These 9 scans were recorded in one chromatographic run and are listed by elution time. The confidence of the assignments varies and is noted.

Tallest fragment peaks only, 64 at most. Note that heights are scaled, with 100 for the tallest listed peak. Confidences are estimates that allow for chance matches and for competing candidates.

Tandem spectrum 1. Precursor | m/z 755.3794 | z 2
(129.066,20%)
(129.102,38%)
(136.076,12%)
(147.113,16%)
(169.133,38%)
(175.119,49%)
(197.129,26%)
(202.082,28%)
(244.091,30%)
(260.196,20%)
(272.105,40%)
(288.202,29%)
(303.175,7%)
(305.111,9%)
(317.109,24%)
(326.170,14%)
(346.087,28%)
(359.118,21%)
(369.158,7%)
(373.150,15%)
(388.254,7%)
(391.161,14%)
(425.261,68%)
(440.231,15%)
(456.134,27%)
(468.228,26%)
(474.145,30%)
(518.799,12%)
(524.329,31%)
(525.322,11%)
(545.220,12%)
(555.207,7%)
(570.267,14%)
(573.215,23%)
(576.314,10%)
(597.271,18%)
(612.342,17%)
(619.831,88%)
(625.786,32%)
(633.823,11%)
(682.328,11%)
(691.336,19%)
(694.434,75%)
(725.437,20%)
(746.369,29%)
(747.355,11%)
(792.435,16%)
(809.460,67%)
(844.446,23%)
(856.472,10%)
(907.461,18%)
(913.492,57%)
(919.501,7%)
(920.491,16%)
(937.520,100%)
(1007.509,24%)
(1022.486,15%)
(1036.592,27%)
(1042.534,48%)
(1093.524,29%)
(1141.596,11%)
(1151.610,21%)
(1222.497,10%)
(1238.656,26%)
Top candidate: C(pyrocam)KPVEGMLSHQLK - leaning
Interpreted peaks: y1-H2O at 129.102 | y1 at 147.113 | y2 at 260.196 | b2 at 272.105 | internal-PVE at 326.170 | b3 at 369.158 | y3 at 388.254 | a4 at 440.231 | b4 at 468.228 | b5 at 597.271 | y5 at 612.342 | y11^2+ at 619.831 | b11^2+ at 625.786 | b12^2+ at 682.328 | y6 at 725.437 | precursor-H2O^2+ at 746.369 | y7 at 856.472 | y8 at 913.492 | y9 at 1042.534 | y10 at 1141.596 | y11 at 1238.656

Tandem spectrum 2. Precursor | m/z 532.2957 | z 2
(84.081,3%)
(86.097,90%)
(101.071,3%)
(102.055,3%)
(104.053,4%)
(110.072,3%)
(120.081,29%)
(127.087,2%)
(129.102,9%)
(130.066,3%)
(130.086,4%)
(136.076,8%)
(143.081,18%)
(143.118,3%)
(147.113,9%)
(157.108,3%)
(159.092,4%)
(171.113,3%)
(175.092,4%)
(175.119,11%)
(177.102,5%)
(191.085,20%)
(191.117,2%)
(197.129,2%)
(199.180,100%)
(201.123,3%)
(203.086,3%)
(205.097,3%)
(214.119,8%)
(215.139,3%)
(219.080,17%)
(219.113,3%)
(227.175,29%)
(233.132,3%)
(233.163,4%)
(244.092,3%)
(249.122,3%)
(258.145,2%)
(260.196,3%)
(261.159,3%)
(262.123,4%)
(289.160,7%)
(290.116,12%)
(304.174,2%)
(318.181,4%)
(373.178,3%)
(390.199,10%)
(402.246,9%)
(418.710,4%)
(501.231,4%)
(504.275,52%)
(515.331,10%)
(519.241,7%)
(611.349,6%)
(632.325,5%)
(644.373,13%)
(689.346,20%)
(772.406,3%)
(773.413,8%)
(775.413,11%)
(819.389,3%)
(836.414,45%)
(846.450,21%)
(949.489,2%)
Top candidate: LIFGLENEK with an M+1 precursor - confident
Interpreted peaks: immonium K-NH3 at 84.081 | immonium L/I at 86.097 | immonium E at 102.055 | immonium F at 120.081 | y1-H2O at 129.102 | y1-NH3 at 130.086 | internal-GL-CO at 143.118 | y1 at 147.113 | internal-GL at 171.113 | internal-FG-CO at 177.102 | a2 at 199.180 | internal-FG at 205.097 | b2 at 227.175 | internal-IF-CO at 233.163 | internal-EN at 244.092 | y2-H2O at 258.145 | internal-IF at 261.159 | internal-IFG at 318.181 | y3 at 390.199 | y7^2+ at 418.710 | y4-H2O at 501.231 | y4 at 519.241 | y5 at 632.325 | y6 at 689.346 | y7-NH3 at 819.389 | y7 at 836.414

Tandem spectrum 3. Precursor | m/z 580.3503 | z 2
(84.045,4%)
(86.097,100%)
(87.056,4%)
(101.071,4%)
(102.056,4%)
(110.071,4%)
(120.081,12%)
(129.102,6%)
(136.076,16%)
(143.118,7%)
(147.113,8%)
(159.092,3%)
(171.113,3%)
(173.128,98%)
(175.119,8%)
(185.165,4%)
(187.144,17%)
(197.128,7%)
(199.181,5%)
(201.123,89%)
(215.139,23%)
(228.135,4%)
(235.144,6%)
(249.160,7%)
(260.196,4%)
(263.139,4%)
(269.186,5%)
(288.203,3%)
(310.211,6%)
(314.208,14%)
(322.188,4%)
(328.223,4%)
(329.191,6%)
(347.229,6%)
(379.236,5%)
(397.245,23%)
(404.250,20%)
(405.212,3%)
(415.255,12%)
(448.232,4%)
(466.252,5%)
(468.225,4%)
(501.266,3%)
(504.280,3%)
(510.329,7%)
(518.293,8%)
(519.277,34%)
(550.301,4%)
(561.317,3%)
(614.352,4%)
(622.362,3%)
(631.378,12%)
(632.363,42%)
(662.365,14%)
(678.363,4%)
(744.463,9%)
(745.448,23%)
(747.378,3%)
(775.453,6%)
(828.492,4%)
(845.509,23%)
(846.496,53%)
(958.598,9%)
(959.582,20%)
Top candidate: SLITILN(deam)GSLK - confident
Interpreted peaks: immonium L/I at 86.097 | y1-H2O at 129.102 | y1 at 147.113 | a2 at 173.128 | internal-IT-CO at 187.144 | internal-IT-H2O at 197.128 | b2 at 201.123 | internal-IT at 215.139 | y2 at 260.196 | internal-LIT-H2O at 310.211 | b3 at 314.208 | internal-LIT at 328.223 | y3 at 347.229 | b4-H2O at 397.245 | y4 at 404.250 | b4 at 415.255 | y5-H2O at 501.266 | b5-H2O at 510.329 | y5 at 519.277 | y6-H2O at 614.352 | y6 at 632.363 | y7 at 745.448 | y8 at 846.496 | y9 at 959.582

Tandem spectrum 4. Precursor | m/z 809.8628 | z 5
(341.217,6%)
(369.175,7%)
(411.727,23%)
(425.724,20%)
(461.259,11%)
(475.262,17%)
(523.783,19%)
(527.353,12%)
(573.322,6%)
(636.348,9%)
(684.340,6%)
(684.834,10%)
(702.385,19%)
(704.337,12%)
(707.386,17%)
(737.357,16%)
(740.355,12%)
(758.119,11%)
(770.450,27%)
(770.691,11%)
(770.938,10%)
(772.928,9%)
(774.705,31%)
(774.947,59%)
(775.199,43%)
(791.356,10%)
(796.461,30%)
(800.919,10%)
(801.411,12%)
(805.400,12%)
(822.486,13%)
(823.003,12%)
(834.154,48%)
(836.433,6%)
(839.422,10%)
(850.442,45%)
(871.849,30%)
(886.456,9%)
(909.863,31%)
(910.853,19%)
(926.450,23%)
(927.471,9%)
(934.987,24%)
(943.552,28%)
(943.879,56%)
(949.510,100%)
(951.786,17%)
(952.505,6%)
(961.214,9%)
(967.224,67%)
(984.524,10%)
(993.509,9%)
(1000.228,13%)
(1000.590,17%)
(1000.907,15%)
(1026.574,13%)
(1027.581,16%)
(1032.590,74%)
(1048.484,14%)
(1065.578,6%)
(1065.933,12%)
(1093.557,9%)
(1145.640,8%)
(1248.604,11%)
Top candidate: LEATGHQLVPVATNLIDLLWTDRPARPTNPVKPLAVK with an M+1 precursor - leaning or LEATGHQLVPVATNLIDLLWTDRPARPTN(deam)PVKPLAVK - doubtful
The extra dalton could be deamidation or an isotope peak.
Interpreted peaks (top candidate): internal-QLV at 341.217 | b7^2+ at 369.175 | b8^2+ at 425.724 | b9^2+ at 475.262 | b10^2+ at 523.783 | y5 at 527.353 | b11^2+ at 573.322 | b14-H2O^2+ at 707.386 | b7 at 737.357 | y20^3+ at 758.119 | b15^2+ at 772.928 | y21^3+ at 796.461 | y22^3+ at 834.154 | b8 at 850.442 | y23^3+ at 871.849 | y24^3+ at 909.863 | y25^3+ at 943.552 | y25^3+ isotope at 943.879 | b9 at 949.510 | y26^3+ at 967.224 | y27^3+ at 1000.228 | y28^3+ at 1032.590 | b11 at 1145.640

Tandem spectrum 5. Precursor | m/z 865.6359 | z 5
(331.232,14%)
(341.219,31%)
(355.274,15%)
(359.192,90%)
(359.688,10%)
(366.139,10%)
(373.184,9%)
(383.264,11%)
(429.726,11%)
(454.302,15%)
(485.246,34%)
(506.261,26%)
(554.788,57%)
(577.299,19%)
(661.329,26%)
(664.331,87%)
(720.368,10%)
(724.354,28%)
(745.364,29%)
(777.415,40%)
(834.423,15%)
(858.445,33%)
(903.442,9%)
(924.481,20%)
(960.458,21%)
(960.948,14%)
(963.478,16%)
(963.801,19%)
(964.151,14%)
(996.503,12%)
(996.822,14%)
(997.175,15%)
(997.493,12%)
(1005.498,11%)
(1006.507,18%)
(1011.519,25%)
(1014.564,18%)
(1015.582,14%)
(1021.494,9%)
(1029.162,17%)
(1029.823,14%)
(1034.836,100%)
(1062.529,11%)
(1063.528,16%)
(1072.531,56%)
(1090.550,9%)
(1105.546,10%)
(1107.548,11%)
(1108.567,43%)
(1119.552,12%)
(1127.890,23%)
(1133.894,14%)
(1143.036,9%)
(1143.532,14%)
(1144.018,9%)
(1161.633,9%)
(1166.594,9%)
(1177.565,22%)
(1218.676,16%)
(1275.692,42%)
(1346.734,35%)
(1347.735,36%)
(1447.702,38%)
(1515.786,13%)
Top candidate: DRVNPYLFNYC(cam)LSVALLHRPDTQDVDLPSFISAFPDK with an M+1 precursor - leaning or DRVNPYLFNYC(cam)LSVALLHRPDTQ(deam)DVDLPSFISAFPDK - doubtful
The extra dalton could be deamidation or an isotope peak.
Interpreted peaks (top candidate): y3 at 359.192 | b6^2+ at 373.184 | b7^2+ at 429.726 | b4 at 485.246 | y4 at 506.261 | y10^2+ at 554.788 | y5 at 577.299 | y6 at 664.331 | b6 at 745.364 | y7 at 777.415 | b7 at 858.445 | y8 at 924.481 | b16^2+ at 963.478 | b8 at 1005.498 | b8 isotope at 1006.507 | y9 at 1011.519 | b26^3+ at 1034.836 | b27^3+ at 1072.531 | y10-H2O at 1090.550 | y10 at 1108.567 | b9 at 1119.552 | b29^3+ at 1133.894 | b19^2+ at 1166.594

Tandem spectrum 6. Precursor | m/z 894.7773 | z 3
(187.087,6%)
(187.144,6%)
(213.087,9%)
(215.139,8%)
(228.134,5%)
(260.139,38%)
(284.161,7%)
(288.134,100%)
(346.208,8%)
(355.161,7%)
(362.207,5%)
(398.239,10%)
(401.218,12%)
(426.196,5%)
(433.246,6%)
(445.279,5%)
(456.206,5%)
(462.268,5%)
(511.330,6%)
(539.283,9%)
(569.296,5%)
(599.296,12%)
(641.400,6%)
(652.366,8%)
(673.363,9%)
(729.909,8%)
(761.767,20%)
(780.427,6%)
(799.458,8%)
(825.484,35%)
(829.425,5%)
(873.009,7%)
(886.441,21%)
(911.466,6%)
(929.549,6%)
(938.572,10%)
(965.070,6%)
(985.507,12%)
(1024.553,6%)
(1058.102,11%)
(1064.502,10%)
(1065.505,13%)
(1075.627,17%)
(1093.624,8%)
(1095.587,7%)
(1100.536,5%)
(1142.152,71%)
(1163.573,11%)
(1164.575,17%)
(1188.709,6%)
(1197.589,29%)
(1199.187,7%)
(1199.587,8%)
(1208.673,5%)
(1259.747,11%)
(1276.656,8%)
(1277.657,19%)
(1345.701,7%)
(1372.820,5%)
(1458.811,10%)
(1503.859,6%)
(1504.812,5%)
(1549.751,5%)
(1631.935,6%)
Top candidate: TLFAMPETQIGFFPDVGGSYFLSR with an M+2 precursor - fairly confident
Interpreted peaks: a2 at 187.144 | b2 at 215.139 | b3 at 362.207 | b4 at 433.246 | y11^2+ at 599.296 | y7 at 829.425 | y8 at 886.441 | y9 at 985.507 | y10 at 1100.536 | y11 at 1197.589

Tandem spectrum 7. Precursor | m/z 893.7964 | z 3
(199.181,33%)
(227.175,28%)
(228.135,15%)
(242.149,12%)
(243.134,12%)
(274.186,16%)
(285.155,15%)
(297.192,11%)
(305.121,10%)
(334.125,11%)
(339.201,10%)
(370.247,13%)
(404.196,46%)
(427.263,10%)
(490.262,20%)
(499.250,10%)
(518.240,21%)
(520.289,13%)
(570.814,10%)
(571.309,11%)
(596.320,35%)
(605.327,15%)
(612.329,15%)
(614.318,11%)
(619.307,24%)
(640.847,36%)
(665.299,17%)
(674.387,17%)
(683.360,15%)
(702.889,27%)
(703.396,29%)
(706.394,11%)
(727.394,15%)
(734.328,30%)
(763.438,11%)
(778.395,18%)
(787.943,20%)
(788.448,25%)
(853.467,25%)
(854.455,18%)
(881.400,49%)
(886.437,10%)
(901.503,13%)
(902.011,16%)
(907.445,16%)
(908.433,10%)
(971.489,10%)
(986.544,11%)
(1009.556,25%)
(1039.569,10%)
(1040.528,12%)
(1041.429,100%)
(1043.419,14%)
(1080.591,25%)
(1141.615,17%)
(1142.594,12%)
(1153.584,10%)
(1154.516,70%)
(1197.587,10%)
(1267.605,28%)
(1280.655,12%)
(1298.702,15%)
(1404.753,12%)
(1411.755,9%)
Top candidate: LIEGSGGILQATSALLLC(cam)FDESEVR with an M+1 precursor - confident
Interpreted peaks: a2 at 199.181 | b2 at 227.175 | internal-GGI at 228.135 | y2 at 274.186 | y4 at 490.262 | b7 at 614.318 | y5 at 619.307 | b8 at 727.394 | y6 at 734.328 | y7 at 881.400 | b11 at 1039.569 | y8 at 1041.429 | y22-NH3^2+ at 1153.584 | y9 at 1154.516 | y10 at 1267.605 | b14 at 1298.702 | b15 at 1411.755

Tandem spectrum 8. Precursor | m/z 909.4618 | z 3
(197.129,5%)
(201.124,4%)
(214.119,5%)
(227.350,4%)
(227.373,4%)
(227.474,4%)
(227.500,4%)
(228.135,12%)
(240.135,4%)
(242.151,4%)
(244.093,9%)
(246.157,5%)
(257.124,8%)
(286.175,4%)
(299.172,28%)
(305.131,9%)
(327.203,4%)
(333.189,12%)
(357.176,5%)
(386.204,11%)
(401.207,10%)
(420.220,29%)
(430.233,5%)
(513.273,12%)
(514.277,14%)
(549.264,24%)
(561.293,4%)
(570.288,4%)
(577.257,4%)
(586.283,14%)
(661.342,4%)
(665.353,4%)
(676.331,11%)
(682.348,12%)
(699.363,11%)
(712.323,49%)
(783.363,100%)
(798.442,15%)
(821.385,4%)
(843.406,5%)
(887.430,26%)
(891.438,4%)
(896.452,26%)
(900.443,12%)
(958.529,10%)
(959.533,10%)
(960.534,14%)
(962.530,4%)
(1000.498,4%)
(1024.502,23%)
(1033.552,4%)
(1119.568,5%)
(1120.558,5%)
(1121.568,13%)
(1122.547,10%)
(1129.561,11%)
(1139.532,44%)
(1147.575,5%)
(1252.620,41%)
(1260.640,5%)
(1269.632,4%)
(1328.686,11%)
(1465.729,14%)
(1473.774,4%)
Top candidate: NALSAELVDSFINVLDQIAYESSAR with an M+1 precursor - confident
Interpreted peaks: internal-LS at 201.124 | internal-NV at 214.119 | internal-IN at 228.135 | internal-QI at 242.151 | internal-DQ at 244.093 | y2 at 246.157 | b3 at 299.172 | internal-INV at 327.203 | y3 at 333.189 | internal-LDQ at 357.176 | b4 at 386.204 | internal-LSAE at 401.207 | y4 at 420.220 | y5 at 549.264 | b6 at 586.283 | b7-NH3 at 682.348 | b7 at 699.363 | y6 at 712.323 | y7 at 783.363 | b8 at 798.442 | y8 at 896.452 | b10 at 1000.498 | y9 at 1024.502 | a11 at 1119.568 | b11-H2O at 1129.561 | y10 at 1139.532 | b11 at 1147.575 | y11 at 1252.620 | b12 at 1260.640 | y13 at 1465.729 | b14 at 1473.774

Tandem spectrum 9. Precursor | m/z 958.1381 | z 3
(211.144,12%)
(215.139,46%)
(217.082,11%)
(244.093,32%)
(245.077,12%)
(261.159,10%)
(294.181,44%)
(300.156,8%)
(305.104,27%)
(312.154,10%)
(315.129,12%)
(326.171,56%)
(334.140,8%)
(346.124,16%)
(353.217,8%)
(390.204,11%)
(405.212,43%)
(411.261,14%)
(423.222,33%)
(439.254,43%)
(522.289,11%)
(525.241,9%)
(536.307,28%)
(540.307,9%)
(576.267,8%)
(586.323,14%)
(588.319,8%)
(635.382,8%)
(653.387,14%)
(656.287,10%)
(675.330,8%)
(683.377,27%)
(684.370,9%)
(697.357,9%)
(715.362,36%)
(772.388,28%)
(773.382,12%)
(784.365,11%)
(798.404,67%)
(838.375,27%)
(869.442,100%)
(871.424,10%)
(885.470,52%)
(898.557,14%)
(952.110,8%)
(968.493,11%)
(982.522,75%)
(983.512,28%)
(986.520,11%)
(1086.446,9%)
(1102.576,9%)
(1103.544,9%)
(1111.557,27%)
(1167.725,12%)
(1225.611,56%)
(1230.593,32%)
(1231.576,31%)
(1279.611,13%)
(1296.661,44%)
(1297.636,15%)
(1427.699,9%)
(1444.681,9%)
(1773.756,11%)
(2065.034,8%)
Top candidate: TIPIDIFEGITDEMANELADFLEFK with an M+1 precursor - confident
Interpreted peaks: internal-IP at 211.144 | b2 at 215.139 | internal-TD at 217.082 | internal-NE at 244.093 | internal-DE at 245.077 | internal-IF at 261.159 | y2 at 294.181 | internal-EGI at 300.156 | internal-ANE at 315.129 | internal-PID at 326.171 | internal-FEG at 334.140 | internal-TDE at 346.124 | internal-IFE at 390.204 | y3-H2O at 405.212 | y3 at 423.222 | internal-IPID at 439.254 | b5-H2O at 522.289 | y4 at 536.307 | b5 at 540.307 | internal-PIDIF at 586.323 | b6-H2O at 635.382 | b6 at 653.387 | y5 at 683.377 | internal-PIDIFE at 715.362 | y6 at 798.404 | y7 at 869.442 | y8 at 982.522 | b9 at 986.520 | y9 at 1111.557 | y10 at 1225.611 | y11-NH3 at 1279.611 | y12 at 1427.699

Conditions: This sample is of Psylliodes chrysocephalus origin. The sample: material: whole body, adult females (pool of 4). For digestion, trypsin was used. Spectra from Q Exactive, fragmentation method HCD.